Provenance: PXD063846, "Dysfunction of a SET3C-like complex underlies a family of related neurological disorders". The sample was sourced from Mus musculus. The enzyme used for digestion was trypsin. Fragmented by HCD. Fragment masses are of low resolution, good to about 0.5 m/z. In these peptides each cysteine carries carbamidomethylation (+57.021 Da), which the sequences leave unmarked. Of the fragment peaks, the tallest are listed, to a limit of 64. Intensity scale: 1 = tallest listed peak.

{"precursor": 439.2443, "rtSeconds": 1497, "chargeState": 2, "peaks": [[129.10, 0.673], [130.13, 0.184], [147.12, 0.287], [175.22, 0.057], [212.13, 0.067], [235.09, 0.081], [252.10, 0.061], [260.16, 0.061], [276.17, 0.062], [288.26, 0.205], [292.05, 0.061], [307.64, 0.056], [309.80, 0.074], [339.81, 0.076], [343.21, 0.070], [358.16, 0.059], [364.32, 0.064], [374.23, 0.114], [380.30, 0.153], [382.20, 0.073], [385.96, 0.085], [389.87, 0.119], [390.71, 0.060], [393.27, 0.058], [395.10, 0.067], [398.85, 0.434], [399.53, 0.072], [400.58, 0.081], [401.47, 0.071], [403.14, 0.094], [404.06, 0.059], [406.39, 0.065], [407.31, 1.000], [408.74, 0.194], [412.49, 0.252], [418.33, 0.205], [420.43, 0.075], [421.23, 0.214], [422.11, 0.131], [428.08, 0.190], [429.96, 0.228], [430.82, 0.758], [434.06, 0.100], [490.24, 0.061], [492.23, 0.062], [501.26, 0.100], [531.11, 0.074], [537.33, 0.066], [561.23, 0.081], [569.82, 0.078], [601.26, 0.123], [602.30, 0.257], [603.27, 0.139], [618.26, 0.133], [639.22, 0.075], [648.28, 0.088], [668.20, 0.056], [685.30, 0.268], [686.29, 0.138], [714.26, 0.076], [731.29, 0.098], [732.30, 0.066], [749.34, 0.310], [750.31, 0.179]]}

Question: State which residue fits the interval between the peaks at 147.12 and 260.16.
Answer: Observed difference: 113.04. Matching residue: leucine or isoleucine (L/I). Residue mass: 113.08.

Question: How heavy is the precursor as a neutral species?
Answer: 876.474 Da, from (m/z − 1.00728) × 2.

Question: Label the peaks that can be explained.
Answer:
147.12,y1
260.16,y2
374.23,y3
252.10,y4++
602.30,y5
749.34,y6
276.17,b2
618.26,b5
731.29,b6
129.10,y1-H2O
358.16,b3-NH3
601.26,b5-NH3
714.26,b6-NH3
750.31,y6 iso1

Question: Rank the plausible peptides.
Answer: KM(ox)VENIK [99%]

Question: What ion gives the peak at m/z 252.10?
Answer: The peak at m/z 252.10 comes from y4++, that is, the last 4 residues (ENIK), charge 2+.

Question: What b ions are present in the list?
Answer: b2, b5 and b6.

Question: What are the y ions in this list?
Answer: y1, y2, y3, y4, y5 and y6.